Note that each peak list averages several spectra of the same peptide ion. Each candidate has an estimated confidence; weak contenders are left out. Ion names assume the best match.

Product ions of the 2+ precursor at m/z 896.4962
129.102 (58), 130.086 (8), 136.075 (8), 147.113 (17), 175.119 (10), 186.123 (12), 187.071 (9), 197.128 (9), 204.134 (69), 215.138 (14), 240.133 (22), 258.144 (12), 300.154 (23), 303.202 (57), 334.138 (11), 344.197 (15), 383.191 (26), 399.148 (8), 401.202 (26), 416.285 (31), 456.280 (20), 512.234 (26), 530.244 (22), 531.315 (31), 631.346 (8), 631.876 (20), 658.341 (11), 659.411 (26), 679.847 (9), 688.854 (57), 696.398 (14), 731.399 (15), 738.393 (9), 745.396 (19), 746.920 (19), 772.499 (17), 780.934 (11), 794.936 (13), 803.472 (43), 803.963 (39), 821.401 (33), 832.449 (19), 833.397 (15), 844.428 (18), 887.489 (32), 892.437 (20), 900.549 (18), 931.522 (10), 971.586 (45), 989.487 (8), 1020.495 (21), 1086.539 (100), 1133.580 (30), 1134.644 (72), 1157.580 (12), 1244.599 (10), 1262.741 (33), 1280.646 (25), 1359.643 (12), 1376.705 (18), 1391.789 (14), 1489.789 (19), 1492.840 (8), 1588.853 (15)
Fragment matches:
129.102,y_1-H2O
130.086,y_1-NH3
136.075,imm(Y)
147.113,y_1
186.123,y_2-H2O
187.071,b_2
197.128,internal LT-H2O
204.134,y_2
215.138,internal LT
240.133,internal EK-H2O
258.144,internal EK
300.154,b_3
303.202,y_3
383.191,b_4-H2O
401.202,b_4
416.285,y_4
456.280,internal KDIV
512.234,b_5-H2O
530.244,b_5
531.315,y_5
631.346,b_11++
631.876,y_11++
658.341,b_6
659.411,y_6
679.847,b_12-H2O++
688.854,b_12++
696.398,y_12++
745.396,b_13++
746.920,y_13++
772.499,y_7
794.936,b_14++
821.401,b_7
887.489,precursor-H2O++
892.437,b_8
900.549,y_8
971.586,y_9
1020.495,b_9
1133.580,b_10
1134.644,y_10
1262.741,y_11
1376.705,b_12
1391.789,y_12
1489.789,b_13
1492.840,y_13
1588.853,b_14
Call: ADLTEKYAQIKDIVGK (99%)
Molecular formula: C80H134N20O26; Monoisotopic mass: 1790.9778 Da; Bonds covered: 14 of 15

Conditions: Material from Escherichia coli was analysed. For these spectra the fragmentation method was HCD.